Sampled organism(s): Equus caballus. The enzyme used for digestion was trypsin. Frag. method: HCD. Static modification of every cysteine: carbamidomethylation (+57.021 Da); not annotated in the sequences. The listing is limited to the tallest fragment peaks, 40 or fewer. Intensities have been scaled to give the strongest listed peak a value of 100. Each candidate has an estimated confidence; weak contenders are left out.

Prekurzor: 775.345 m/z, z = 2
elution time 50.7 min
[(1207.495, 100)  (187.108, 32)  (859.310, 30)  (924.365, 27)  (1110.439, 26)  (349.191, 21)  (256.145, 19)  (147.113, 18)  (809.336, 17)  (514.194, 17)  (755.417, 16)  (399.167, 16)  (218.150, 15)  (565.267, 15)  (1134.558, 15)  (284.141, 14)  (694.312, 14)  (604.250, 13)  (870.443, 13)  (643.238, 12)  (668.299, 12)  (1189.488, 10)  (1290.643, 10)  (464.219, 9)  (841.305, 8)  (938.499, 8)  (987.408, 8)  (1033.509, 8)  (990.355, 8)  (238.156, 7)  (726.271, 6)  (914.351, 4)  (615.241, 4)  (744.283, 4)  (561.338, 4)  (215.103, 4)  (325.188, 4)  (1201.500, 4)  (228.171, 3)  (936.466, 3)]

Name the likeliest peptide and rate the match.
#1 DVKPWDDETDMAK, 99%

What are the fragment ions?
y10	1207.495
a2	187.108
y8	924.365
y9	1110.439
y3	349.191
int PW-CO	256.145
y1	147.113
y7	809.336
int PWDD	514.194
int PWD	399.167
y2	218.150
y5	565.267
int PW	284.141
y6	694.312
y10++	604.250
int PWDDE	643.238
y11++	668.299
y10-H2O	1189.488
y4	464.219
int PWDDET	744.283
b2	215.103
b3-H2O	325.188
b10	1201.500
int VK	228.171

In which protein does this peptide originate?
Eukaryotic translation elongation factor 1 beta 2 (EEF1B2, F6X756), residues 182 to 194.

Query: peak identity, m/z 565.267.
mz=565.267; ion=y5; description=the last 5 residues (TDMAK), charge 1+

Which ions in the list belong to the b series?
b2 and b10.

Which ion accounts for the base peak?
The m/z 1207.495 peak is y10, meaning the last 10 residues (PWDDETDMAK), charge 1+.